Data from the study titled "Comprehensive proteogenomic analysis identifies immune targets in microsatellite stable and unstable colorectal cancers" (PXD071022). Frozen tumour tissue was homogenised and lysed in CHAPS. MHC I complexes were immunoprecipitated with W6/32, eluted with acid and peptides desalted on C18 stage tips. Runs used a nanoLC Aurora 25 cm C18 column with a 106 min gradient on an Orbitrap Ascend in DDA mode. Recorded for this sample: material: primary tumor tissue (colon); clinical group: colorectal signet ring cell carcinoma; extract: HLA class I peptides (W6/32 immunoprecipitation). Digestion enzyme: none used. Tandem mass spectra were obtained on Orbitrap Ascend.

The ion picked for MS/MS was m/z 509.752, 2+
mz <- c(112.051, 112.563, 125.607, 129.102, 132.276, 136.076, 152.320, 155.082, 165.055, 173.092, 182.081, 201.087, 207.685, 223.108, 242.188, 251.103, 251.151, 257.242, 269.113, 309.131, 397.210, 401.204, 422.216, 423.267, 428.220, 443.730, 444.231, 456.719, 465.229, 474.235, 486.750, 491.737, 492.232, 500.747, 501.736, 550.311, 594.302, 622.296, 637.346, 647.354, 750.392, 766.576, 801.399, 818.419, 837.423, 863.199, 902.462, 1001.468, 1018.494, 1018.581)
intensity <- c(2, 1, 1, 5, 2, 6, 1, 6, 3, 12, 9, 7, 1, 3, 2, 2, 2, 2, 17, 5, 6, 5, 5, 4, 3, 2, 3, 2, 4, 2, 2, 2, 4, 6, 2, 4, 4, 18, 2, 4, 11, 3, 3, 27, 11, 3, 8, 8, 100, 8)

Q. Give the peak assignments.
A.
y1 +Y 182.081
y2 +S 269.113
y3 +K 397.210
y5 +HI 647.354
y7 +GN 818.419
y8 2+ +E 474.235
b2 +AE 201.087
b6 622.296
b7 +K 750.392
b8 +S 837.423
y2-H2O 251.103
y7-NH3 801.399
y7-NH3 2+ 401.204
y8-H2O 2+ 465.229
a2 173.092
a6 594.302
precursor-H2O 2+ 500.747
precursor 1018.494
IK internal 242.188
HI internal 251.151
GNH internal 309.131
GNHI internal 422.216
imm. Y 136.076

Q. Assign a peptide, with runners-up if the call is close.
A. AEGNHIKSY - 0.99

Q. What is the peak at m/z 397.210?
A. m/z: 397.210 | Ion: y3 | Description: the last 3 residues (KSY), charge 1+

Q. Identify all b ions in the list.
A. b2, b6, b7 and b8.